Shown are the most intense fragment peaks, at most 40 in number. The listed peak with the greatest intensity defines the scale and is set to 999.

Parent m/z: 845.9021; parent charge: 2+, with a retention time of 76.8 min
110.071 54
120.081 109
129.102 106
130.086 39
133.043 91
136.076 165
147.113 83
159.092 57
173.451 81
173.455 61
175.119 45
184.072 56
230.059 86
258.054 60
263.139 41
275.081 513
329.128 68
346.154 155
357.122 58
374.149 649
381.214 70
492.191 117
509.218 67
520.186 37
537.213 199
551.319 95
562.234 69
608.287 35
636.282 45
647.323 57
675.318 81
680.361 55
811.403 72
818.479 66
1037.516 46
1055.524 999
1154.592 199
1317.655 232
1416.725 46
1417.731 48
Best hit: C(cam)NVYVPFMEGISFK (prob. 99%)
Formula: C78H115N17O21S2 | Theoretical neutral mass: 1689.7895 Da | Mass error: +0.1 ppm | Explained intensity: 86% | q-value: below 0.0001 | Taxon: Sulfurospirillum multivorans | Observed mass: 1689.790 Da
Identified fragments:
- 120.081: immonium F
- 129.102: y1-H2O
- 130.086: y1-NH3
- 133.043: a1
- 136.076: immonium Y
- 147.113: y1
- 258.054: b2-NH3
- 263.139: int VY
- 275.081: b2
- 346.154: a3
- 357.122: b3-NH3
- 374.149: b3
- 381.214: y3
- 509.218: a4
- 520.186: b4-NH3
- 537.213: b4
- 551.319: y5
- 562.234: int PFMEG
- 608.287: a5
- 636.282: b5
- 675.318: int PFMEGI
- 680.361: y6
- 811.403: y7
- 1037.516: y9-H2O
- 1055.524: y9
- 1154.592: y10
- 1317.655: y11
- 1416.725: y12
- 1417.731: y12 M+1

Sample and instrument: Species in the dataset: Sulfurospirillum multivorans and Sulfurospirillum cavolei NBRC 109482. Cells lysed by bead mill; crude extract run briefly into SDS gel, band excised, reduced, alkylated, trypsin digested, ZipTip desalted; nano-LC C18 90 min gradient, Orbitrap Fusion DDA with HCD. Sample details: material: cells; extract: crude extract, short SDS gel cleanup. Proteolysis was carried out with trypsin. Fragmentation was carried out by HCD, with Orbitrap Fusion as the instrument.